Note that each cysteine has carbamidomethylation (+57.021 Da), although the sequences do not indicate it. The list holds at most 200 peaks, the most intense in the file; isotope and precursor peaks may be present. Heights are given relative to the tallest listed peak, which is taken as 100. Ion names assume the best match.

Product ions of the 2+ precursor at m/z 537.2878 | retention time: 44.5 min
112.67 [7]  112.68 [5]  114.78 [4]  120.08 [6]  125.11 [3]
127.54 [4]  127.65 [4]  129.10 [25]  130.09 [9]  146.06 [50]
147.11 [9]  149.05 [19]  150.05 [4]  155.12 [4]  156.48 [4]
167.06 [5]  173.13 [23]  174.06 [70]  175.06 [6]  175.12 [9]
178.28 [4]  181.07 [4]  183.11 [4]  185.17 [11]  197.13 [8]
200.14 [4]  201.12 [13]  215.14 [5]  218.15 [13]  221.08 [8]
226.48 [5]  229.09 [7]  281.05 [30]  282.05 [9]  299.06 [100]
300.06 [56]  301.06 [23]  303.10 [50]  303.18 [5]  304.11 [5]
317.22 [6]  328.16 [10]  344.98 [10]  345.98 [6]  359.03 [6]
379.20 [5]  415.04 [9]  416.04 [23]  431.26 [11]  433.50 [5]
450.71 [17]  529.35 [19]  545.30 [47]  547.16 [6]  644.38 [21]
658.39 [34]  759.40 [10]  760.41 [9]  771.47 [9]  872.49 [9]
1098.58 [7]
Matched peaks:
147.11  y1
218.15  y2
317.22  y3
431.26  y4
545.30  y5
658.39  y6
771.47  y7
174.06  b1
303.10  b2
129.10  y1-H2O
130.09  y1-NH3
200.14  y2-H2O
201.12  y2-NH3
146.06  a1
328.16  internal NNV
175.06  b1 isotope
304.11  b2 isotope
Suggested sequence: [+42.0106]-MELINNVAK
Estimated confidence: secure
Error: +2.2 ppm | Matched intensity: 41% | Bond coverage: 8 of 8 | Protein: ATP synthase F(1) complex subunit beta, mitochondrial (ATP5F1B, P06576) | Position in protein: 217-225 | Species: Homo sapiens | Neutral mass: 1072.561 Da | Stretches of unproven order: none

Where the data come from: The sample material stems from Homo sapiens. Precursor fragmentation: HCD.